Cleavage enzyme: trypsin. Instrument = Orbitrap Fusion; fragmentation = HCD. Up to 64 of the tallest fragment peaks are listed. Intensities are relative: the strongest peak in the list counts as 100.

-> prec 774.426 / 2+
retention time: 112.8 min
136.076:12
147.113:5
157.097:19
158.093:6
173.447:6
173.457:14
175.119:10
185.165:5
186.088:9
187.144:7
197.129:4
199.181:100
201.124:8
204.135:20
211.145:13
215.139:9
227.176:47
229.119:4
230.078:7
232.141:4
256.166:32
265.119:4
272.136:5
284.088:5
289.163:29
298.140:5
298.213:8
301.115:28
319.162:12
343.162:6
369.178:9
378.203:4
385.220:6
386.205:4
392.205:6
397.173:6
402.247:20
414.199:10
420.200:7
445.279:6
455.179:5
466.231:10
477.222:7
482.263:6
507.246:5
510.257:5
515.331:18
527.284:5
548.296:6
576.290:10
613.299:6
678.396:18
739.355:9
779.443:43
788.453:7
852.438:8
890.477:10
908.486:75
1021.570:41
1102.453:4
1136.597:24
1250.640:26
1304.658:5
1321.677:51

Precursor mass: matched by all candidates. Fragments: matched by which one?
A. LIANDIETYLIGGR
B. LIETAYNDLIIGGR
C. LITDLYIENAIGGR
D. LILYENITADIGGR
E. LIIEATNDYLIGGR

A

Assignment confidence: confident
Explained peaks: 175.119 y1 | 232.141 y2 | 289.163 y3 | 402.247 y4 | 515.331 y5 | 678.396 y6 | 779.443 y7 | 908.486 y8 | 1021.570 y9 | 1136.597 y10 | 1250.640 y11 | 1321.677 y12 | 227.176 b2 | 298.213 b3 | 527.284 b5 | 158.093 y1-17 | 272.136 y3-17 | 385.220 y4-17 | 890.477 y8-18 | 1304.658 y12-17 | 510.257 b5-17 | 199.181 a2 | 186.088 internal AN | 201.124 internal DI-28 | 229.119 internal DI | 230.078 internal ND | 265.119 internal TY | 301.115 internal AND | 343.162 internal NDI | 378.203 internal TYL | 414.199 internal IAND | 507.246 internal IETY | 136.076 imm Y